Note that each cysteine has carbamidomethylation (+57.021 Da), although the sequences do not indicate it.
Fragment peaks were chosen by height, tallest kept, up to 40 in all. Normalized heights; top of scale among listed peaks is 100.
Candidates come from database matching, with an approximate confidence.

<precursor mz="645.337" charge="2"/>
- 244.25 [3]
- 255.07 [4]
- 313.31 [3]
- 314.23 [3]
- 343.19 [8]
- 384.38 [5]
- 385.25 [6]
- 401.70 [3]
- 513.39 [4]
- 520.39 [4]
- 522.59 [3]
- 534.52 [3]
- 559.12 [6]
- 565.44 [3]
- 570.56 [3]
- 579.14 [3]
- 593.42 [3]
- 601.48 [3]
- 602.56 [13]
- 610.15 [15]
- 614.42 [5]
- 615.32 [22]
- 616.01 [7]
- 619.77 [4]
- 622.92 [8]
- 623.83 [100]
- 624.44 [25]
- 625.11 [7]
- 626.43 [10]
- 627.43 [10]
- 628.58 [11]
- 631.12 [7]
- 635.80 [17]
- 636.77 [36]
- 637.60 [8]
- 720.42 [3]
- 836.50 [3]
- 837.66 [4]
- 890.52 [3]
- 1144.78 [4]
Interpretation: no confident match
Observed mass: 1288.659 Da

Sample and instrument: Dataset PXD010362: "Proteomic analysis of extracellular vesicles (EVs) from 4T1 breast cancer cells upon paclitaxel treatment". The sample was obtained from Mus musculus. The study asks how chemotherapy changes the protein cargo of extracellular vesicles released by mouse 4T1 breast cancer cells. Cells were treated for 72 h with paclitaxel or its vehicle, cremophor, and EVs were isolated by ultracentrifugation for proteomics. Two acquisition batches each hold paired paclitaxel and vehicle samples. Sample details: strain: 4T1; material: extracellular vesicles; treatment: vehicle (cremophor); time: 72 h; medium: EV-depleted medium with 5% FBS. Recorded on LTQ Orbitrap Elite. Fragment tolerance: 0.5 m/z.